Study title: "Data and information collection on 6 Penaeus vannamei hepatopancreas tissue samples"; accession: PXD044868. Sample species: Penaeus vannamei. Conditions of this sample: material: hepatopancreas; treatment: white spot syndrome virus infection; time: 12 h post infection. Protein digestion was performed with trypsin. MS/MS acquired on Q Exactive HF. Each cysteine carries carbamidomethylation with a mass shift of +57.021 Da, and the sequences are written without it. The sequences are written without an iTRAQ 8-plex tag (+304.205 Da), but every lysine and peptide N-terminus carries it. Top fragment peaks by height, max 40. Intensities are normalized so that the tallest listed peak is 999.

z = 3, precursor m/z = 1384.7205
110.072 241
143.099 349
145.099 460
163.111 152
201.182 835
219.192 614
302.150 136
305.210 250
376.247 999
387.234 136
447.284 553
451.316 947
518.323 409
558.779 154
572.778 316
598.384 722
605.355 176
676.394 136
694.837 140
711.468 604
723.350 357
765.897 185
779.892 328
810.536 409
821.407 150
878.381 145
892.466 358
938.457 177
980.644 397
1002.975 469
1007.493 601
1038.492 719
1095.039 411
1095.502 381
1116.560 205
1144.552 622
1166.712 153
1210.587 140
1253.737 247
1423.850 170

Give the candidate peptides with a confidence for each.
AAASATDDHPFGITSEEALFTEYGLSADGIVLFK 99%

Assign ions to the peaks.
imm(H) 110.072, PFG internal 302.150, cleaved tag 305.210, b1+ 376.247, b2+ 447.284, y1+ 451.316, b3+ 518.323, b9++ 572.778, y2+ 598.384, b4+ 605.355, b5+ 676.394, b11++ 694.837, y3+ 711.468, b12++ 723.350, b13++ 779.892, y4+ 810.536, b14-H2O++ 821.407, b7+ 892.466, b16++ 938.457, y6+ 980.644, b17++ 1002.975, b8+ 1007.493, b18++ 1038.492, b19++ 1095.039, a9+ 1116.560, b9+ 1144.552, y8+ 1166.712, y9+ 1253.737, y11+ 1423.850

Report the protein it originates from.
Protein disulfide-isomerase (C7M84_022855, A0A423U5I3), residues 205 to 238; it is shared, with other genes numbering 2.

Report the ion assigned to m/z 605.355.
That peak, m/z 605.355, is b4+: the first 4 residues (AAAS), charge 1+.

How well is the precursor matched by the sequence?
Compared with the calculated m/z (1384.7140), the error amounts to +4.7 ppm.

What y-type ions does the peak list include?
y1, y2, y3, y4, y6, y8, y9 and y11.